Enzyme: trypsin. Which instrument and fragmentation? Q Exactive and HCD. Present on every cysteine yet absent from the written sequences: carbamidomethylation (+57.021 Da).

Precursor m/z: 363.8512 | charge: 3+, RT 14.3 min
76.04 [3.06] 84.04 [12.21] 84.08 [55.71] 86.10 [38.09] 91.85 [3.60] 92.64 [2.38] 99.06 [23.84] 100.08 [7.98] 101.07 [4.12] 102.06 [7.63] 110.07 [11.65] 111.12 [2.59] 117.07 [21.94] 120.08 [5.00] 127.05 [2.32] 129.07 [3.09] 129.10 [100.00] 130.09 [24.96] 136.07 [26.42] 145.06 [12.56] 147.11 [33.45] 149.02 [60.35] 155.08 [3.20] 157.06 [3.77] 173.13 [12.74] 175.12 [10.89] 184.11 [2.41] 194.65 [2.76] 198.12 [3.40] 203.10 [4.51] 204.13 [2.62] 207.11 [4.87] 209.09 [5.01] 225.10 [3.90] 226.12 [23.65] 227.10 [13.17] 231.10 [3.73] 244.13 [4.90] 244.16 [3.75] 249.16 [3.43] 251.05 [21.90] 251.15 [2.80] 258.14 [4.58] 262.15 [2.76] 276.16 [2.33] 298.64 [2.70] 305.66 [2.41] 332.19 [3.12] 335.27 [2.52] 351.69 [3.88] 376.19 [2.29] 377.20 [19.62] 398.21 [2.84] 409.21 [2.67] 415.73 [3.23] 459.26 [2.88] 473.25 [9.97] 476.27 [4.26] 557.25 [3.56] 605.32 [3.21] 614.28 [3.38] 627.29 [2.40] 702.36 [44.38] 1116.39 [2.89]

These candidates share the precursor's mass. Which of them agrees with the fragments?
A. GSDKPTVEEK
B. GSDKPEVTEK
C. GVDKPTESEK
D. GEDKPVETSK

Answer: B, GSDKPEVTEK. Matches (b and y ions) = 9 for A, 11 for B, 2 for C and 1 for D.

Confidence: firm, 99%
Peak labels: imm E-H2O at 84.04, imm K-NH3 at 84.08, imm E at 102.06, a2 at 117.07, b2-H2O at 127.05, y1-H2O at 129.10, y1-NH3 at 130.09, b2 at 145.06, y1 at 147.11, y2-H2O at 258.14, y2 at 276.16, b6-H2O++ at 298.64, y6++ at 351.69, y3 at 377.20, y7++ at 415.73, y8++ at 473.25, y4 at 476.27, y5 at 605.32, b6 at 614.28, y6 at 702.36